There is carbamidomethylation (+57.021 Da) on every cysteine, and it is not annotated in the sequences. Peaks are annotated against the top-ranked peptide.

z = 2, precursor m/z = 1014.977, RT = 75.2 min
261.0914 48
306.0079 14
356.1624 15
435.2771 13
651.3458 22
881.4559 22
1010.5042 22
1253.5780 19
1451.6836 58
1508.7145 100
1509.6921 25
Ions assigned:
y3	435.2771
y5	651.3458
y7	881.4559
y8	1010.5042
y10	1253.5780
y12	1451.6836
y13	1508.7145
b2	261.0914
b3-H2O	356.1624
Suggested sequence: EMLFGPTNEEMVTDIFR, confident
PTMs: none; Elemental formula: C89H137N21O29S2; Calculated mass: 2027.9332 Da; Share of listed intensity explained: 89%; Backbone bonds with an ion: 8 of 16; Measured neutral mass: 2027.939 Da

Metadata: organism=Brucella abortus. Sample details: strain: 104-M; material: cells. The protease used was trypsin. Measured on Q Exactive.